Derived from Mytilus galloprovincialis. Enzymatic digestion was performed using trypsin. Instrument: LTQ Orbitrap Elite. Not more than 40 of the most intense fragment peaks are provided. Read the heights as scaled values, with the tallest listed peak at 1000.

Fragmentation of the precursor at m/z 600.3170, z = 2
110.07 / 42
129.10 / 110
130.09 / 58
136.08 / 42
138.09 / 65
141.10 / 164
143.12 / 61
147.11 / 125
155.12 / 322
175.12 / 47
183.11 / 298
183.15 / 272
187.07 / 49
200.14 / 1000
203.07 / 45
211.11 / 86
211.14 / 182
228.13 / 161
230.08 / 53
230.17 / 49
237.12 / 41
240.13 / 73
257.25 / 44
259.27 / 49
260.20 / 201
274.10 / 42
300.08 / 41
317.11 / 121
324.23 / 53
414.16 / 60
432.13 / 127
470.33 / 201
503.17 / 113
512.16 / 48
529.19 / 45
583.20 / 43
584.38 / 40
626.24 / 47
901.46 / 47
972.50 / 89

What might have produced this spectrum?
#1 NLADSDNPILK: confident

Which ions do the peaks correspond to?
129.10 = y1-H2O; 130.09 = y1-NH3; 147.11 = y1; 183.15 = internal PI-CO; 187.07 = internal AD; 200.14 = a2; 203.07 = internal DS; 211.11 = b2-NH3; 211.14 = internal PI; 228.13 = b2; 230.08 = internal DN; 260.20 = y2; 274.10 = internal ADS; 317.11 = internal SDN; 324.23 = internal PIL; 414.16 = internal SDNP; 432.13 = internal DSDN; 470.33 = y4; 584.38 = y5; 901.46 = y8; 972.50 = y9

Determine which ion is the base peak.
m/z 200.14 represents a2, namely the first 2 residues (NL), charge 1+, minus CO.

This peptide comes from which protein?
non-specific serine/threonine protein kinase (MGAL_10B001081, A0A8B6HD03), residues 334 to 344.

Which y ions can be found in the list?
y1, y2, y4, y5, y8 and y9.